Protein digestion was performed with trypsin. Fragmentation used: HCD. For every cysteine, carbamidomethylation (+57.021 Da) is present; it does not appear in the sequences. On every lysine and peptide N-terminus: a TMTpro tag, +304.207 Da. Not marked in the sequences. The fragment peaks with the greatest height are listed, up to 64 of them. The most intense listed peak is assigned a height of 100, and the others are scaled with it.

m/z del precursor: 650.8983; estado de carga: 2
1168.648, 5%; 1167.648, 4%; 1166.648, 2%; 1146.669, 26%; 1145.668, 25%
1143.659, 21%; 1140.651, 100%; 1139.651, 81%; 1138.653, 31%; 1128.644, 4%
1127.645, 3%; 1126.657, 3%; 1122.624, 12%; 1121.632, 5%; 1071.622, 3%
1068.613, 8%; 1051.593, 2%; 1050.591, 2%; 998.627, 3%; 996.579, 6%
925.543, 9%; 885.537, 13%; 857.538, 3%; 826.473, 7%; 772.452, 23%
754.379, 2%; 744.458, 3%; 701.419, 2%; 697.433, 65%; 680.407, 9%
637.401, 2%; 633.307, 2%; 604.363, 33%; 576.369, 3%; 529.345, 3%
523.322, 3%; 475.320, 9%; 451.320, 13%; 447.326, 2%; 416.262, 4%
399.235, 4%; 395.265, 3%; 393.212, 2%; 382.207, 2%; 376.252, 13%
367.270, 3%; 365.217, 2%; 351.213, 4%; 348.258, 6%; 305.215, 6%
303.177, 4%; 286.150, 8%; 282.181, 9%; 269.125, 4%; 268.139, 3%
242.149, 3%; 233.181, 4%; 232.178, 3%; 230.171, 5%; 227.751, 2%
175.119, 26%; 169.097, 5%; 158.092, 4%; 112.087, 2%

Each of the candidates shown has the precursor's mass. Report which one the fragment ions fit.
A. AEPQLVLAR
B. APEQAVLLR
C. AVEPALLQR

Candidate C, AVEPALLQR. Looking at matched b and y ions, we get 4 for A, 4 for B and 14 for C.

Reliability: very high, 99%
Fragment assignments:
112.087	immonium R-NH3
158.092	y1-NH3
175.119	y1
282.181	int. PAL
286.150	y2-NH3
303.177	y2
305.215	intact tag
348.258	a1
376.252	b1
395.265	int. PALL
399.235	y3-NH3
416.262	y3
447.326	a2
475.320	b2
523.322	int. PALLQ
529.345	y4
576.369	a3
604.363	b3
680.407	y6-NH3
697.433	y6
701.419	b4
744.458	a5
772.452	b5
826.473	y7
857.538	a6
885.537	b6
925.543	y8
998.627	b7